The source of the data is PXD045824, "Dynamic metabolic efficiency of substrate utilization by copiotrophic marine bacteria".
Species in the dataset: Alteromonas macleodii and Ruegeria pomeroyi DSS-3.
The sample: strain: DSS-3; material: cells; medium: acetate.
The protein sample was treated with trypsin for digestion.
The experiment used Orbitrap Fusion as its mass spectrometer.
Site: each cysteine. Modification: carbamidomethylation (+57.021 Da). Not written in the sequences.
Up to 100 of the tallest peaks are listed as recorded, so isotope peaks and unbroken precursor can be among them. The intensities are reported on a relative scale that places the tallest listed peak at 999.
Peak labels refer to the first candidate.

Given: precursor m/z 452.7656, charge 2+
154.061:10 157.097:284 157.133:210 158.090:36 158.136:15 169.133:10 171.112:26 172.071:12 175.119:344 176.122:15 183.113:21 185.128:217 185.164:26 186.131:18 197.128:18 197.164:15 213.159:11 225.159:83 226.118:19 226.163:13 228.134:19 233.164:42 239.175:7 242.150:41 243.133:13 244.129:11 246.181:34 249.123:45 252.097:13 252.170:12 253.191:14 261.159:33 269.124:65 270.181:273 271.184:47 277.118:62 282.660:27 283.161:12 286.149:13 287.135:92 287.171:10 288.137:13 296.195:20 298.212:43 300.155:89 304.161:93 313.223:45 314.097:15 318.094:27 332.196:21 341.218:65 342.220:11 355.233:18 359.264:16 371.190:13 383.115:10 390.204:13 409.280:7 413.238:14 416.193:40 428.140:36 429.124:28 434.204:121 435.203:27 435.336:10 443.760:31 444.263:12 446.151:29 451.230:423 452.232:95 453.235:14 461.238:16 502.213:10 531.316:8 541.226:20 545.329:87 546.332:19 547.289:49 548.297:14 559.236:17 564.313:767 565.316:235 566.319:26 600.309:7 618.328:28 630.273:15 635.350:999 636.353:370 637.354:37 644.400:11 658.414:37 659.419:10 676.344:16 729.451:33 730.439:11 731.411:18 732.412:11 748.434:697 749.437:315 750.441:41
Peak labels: 157.097 is b2, 157.133 is int. LA-CO, 158.090 is y1-NH3, 158.136 is int. LA-CO M+1, 175.119 is y1, 176.122 is y1 M+1, 185.128 is int. LA, 185.164 is int. VL-CO, 186.131 is int. LA M+1, 213.159 is int. VL, 233.164 is int. LF-CO, 249.123 is int. FE-CO, 252.170 is b3-H2O, 261.159 is int. LF, 270.181 is b3, 271.184 is b3 M+1, 277.118 is int. FE, 282.660 is y4++, 283.161 is y4++ M+1, 286.149 is y2-H2O, 287.135 is y2-NH3, 288.137 is y2-NH3 M+1, 298.212 is int. LAL, 304.161 is y2, 313.223 is a4, 332.196 is int. ALF, 341.218 is b4, 342.220 is b4 M+1, 390.204 is int. LFE, 434.204 is y3-NH3, 435.203 is y3-NH3 M+1, 443.760 is precursor-H2O++, 444.263 is precursor-H2O++ M+1, 461.238 is int. ALFE, 547.289 is y4-NH3, 548.297 is y4-NH3 M+1, 564.313 is y4, 565.316 is y4 M+1, 566.319 is y4 M+2, 618.328 is y5-NH3, 635.350 is y5, 636.353 is y5 M+1, 637.354 is y5 M+2, 731.411 is y6-NH3, 732.412 is y6-NH3 M+1, 748.434 is y6, 749.437 is y6 M+1, 750.441 is y6 M+2
Possible identities:
* GVLALFER | 99%
Mods: none; Elemental formula: C42H69N11O11; Precursor mass error: -1.3 ppm; Intensity explained: 78%; Bonds covered: 5 of 7; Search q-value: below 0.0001; From protein: Efflux pump membrane transporter (SPO1397, Q5LTL7); Protein positions: 508-515; Observed mass: 903.517 Da
Further peaks fit a co-eluting peptide: QSDDLAALGELVK (3+), giving 246.181 is y2, 359.264 is y3, 446.151 is b4, 545.329 is y5, 559.236 is b5, 630.273 is b6, 658.414 is y6, 729.451 is y7